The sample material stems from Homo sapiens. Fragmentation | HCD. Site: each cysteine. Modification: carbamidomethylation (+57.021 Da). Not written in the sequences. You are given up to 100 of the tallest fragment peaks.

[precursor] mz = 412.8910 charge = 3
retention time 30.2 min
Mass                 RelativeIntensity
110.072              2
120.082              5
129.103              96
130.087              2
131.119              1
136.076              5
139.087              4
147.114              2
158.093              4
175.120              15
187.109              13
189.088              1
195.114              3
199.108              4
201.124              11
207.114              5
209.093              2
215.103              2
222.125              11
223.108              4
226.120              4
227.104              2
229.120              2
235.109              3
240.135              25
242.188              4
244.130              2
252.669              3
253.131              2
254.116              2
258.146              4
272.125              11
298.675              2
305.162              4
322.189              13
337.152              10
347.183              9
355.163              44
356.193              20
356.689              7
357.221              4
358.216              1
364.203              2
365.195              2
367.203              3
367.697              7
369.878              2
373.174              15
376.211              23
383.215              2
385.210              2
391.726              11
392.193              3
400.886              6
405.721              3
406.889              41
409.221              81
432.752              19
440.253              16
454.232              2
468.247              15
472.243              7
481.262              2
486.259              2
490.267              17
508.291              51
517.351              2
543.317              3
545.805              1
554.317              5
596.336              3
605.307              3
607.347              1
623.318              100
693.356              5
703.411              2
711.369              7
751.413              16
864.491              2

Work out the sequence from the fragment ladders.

Precursor at m/z 412.8910 and 3+, hence neutral mass 1235.651 Da.

y series read C-terminus first; origin at water plus a proton (19.018):
y1 175.120: +156.102 = R
y2 322.189: +147.069 = F
y3 409.221: +87.032 = S
y4 508.291: +99.070 = V
y5 623.318: +115.027 = D
y6 751.413: +128.095 = K
y7 864.491: +113.078 = L/I
Difference between MH+ and the last y ion: 372.17 = a gap consistent with W + W

b ions: N-terminus first, starting mass one proton (1.007):
b2 258.146: +257.139 = possibly E + K, or R + T
b3 373.174: +115.028 = a gap consistent with D
b4 486.259: +113.085 = L/I

Putting the steps together: [257.139][115.028]LKDVSFR. This is not a full sequence. Read L as L or I.

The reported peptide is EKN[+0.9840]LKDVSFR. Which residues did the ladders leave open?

Gap 257.139 -> EK (257.138)
Gap 115.028 -> N[+0.9840] (115.027)
Calculated mass 1235.651 Da; observed 1235.651 Da.

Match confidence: confident
Fragment matches:
120.082  Imm-F
158.093  y1-NH3
175.120  y1
187.109  int(VS)
201.124  int(N[+0.9840]L-CO)
207.114  int(SF-CO)
215.103  int(DV)
229.120  int(N[+0.9840]L)
235.109  int(SF)
240.135  b2-H2O
242.188  int(LK)
244.130  int(KN[+0.9840])
258.146  b2
298.675  b5-H2O++
305.162  y2-NH3
322.189  y2
355.163  b3-H2O
356.193  b6-H2O++
365.195  b6++
367.203  y6-H2O++
367.697  y6-NH3++
369.878  y9+++
373.174  b3
376.211  y6++
392.193  y3-NH3
405.721  b7-H2O++
406.889  parent-H2O+++
409.221  y3
432.752  y7++
468.247  b4-H2O
472.243  int(N[+0.9840]LKD)
481.262  y8-H2O++
486.259  b4
490.267  y8++
508.291  y4
545.805  y9-NH3++
554.317  y9++
605.307  y5-H2O
623.318  y5
711.369  b6-H2O
751.413  y6
864.491  y7